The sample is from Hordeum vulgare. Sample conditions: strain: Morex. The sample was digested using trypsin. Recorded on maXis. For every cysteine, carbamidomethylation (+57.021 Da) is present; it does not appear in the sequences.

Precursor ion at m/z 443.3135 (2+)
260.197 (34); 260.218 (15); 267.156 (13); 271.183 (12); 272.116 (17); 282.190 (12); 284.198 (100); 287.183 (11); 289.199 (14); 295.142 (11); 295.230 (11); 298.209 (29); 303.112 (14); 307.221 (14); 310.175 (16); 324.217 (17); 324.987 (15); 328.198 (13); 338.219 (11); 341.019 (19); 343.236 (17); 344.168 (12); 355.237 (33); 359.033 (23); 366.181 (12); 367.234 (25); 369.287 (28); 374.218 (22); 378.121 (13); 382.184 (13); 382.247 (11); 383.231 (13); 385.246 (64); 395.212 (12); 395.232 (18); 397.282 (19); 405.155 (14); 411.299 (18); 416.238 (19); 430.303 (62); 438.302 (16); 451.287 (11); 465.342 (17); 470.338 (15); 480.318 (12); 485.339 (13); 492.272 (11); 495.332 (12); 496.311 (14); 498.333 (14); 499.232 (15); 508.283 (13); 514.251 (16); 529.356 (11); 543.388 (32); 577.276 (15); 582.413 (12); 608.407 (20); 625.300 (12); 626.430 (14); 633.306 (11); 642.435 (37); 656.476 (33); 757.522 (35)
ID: KTIIGILK
Estimated probability: 0.98
Runners-up: none
PTMs: none | Elemental formula: C42H80N10O10 | Error: +7.4 ppm | Intensity explained: 38% | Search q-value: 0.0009 | Observed mass: 884.612 Da | Order taken from the database: G5-I6, L7-K8
Peak identities:
m/z 260.20: y2
m/z 284.20: IIG internal
m/z 343.24: b3
m/z 385.25: TIIG internal
m/z 397.28: IIGI internal
m/z 430.30: y4
m/z 438.30: b4-H2O
m/z 495.33: b5-H2O
m/z 496.31: b5-NH3
m/z 543.39: y5
m/z 608.41: b6-H2O
m/z 626.43: b6
m/z 656.48: y6
m/z 757.52: y7